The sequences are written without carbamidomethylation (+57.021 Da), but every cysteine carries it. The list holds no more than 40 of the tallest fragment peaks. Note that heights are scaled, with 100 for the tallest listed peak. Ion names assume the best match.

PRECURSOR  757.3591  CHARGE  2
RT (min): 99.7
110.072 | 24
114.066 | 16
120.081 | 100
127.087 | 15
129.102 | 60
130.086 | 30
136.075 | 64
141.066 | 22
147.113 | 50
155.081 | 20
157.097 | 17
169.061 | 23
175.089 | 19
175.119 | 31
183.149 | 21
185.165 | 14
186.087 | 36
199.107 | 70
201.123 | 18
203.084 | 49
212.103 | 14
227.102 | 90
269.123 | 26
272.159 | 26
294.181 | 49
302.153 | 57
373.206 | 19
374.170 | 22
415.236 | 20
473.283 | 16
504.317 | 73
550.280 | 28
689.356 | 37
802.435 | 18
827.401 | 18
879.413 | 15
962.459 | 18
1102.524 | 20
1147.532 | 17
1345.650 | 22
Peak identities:
mz,ion
147.113,y1
294.181,y2
504.317,y4
186.087,b2
129.102,y1-H2O
130.086,y1-NH3
169.061,b2-NH3
374.170,internal-PEF
120.081,immonium F
136.075,immonium Y
Possible sequences:
  ANPEFQCYPIFK, probability 0.99
Modifications: only the fixed ones; Formula: C71H100N16O19S; Calculated monoisotopic mass: 1512.7071 Da; Measured neutral mass: 1512.704 Da

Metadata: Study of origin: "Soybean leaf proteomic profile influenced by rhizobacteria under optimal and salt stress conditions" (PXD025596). The origin of the sample is Glycine max. The peptides result from digestion with trypsin. Data were collected on Q Exactive HF.